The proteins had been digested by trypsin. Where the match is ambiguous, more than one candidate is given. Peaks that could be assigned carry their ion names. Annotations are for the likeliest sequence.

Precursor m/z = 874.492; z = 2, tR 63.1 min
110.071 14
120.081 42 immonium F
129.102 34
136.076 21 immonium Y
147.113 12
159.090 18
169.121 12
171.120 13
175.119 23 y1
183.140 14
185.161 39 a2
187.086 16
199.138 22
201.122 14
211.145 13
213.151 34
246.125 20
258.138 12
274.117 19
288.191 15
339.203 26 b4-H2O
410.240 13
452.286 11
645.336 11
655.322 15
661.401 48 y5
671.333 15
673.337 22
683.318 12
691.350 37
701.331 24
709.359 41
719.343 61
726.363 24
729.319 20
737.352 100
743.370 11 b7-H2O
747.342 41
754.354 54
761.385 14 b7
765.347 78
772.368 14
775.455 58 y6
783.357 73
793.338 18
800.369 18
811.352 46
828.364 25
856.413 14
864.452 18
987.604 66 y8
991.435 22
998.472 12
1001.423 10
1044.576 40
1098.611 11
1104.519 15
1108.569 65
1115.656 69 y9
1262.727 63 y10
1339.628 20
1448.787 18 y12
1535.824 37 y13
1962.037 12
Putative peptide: VLSGEFQIVNPYLLR (99%)
PTMs: none | Chemical formula: C82H130N20O22 | Calculated mass: 1746.9669 Da | Observed mass: 1746.969 Da